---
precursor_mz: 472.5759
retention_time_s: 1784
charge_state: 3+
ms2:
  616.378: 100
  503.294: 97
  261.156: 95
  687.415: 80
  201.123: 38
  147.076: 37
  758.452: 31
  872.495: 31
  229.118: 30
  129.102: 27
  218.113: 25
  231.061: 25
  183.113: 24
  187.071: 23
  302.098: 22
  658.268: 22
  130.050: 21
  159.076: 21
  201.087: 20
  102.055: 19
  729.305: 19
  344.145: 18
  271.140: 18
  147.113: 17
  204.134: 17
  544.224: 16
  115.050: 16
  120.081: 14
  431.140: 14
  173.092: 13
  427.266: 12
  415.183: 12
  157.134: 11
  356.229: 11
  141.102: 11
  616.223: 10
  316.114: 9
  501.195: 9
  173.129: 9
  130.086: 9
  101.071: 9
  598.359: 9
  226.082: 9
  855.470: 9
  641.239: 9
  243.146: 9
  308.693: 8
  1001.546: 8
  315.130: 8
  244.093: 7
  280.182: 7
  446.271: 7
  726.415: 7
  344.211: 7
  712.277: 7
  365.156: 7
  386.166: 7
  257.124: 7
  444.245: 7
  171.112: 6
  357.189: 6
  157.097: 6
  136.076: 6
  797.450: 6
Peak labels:
y1 +K 147.113
y2 +G 204.134
y3 +G 261.156
y4 +K(gg) 503.294
y5 +L 616.378
y5++ 308.693
y6 +A 687.415
y6++ 344.211
y7 +A 758.452
y8 +N 872.495
y9 +E 1001.546
b2 +LD 229.118
b3 +D 344.145
b4 +A 415.183
b5 +E 544.224
b6 +N 658.268
b7 +A 729.305
y1-H2O 129.102
y1-NH3 130.086
y3-H2O 243.146
y8-NH3 855.470
b6-NH3 641.239
b7-NH3 712.277
a2 201.123
GG internal 115.050
DA-CO internal 159.076
AE-CO internal 173.092
DA internal 187.071
AE internal 201.087
EN-H2O internal 226.082
DD internal 231.061
EN internal 244.093
NAA internal 257.124
DDA internal 302.098
AEN internal 315.130
DAE internal 316.114
LK(gg) internal 356.229
K(gg)GG internal 357.189
AENA internal 386.166
ALK(gg) internal 427.266
DDAE internal 431.140
imm. E 102.055
Plausible peptides:
- LDDAENAALK(gg)GGK (0.99)
Calculated mass: 1414.7052 Da
Mass error: +0.5 ppm
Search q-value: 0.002
Species: Caenorhabditis elegans

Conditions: Derived from Caenorhabditis elegans. Enzyme: trypsin. Acquisition details: instrument Q Exactive HF, fragmentation HCD.